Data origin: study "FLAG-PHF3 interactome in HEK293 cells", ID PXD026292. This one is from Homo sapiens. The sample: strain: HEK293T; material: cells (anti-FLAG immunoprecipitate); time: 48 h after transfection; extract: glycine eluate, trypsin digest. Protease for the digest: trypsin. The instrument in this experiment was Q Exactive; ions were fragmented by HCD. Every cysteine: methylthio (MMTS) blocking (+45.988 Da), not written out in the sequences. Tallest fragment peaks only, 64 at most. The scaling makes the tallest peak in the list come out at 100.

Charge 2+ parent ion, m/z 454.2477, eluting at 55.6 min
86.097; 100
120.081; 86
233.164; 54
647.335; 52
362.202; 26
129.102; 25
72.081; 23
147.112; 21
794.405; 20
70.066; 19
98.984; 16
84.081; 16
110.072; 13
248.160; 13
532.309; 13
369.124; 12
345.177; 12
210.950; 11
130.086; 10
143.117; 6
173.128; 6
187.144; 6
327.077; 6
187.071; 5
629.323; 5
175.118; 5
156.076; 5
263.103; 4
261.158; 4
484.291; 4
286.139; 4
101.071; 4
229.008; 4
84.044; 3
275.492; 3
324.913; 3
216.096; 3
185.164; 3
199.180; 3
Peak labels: {"72.081": "Imm-V", "84.081": "Imm-K-17", "86.097": "Imm-L/I", "120.081": "Imm-F", "129.102": "y1-18", "130.086": "y1-17", "147.112": "y1", "187.071": "int. DA", "216.096": "int. NT", "233.164": "a2", "248.160": "y2", "261.158": "b2", "263.103": "int. FD", "286.139": "int. DAV", "345.177": "y3-17", "362.202": "y3", "532.309": "y5", "629.323": "y6-18", "647.335": "y6", "794.405": "y7"}
Proposed peptides:
* LFDAVNTK, probability 99%
Elemental formula: C41H66N10O13 | Calculated monoisotopic mass: 906.4811 Da | Explained intensity: 79% | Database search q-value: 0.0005 | Source protein: RNA-binding protein 26 (RBM26, Q5T8P6) | Order taken from the database: A4-V5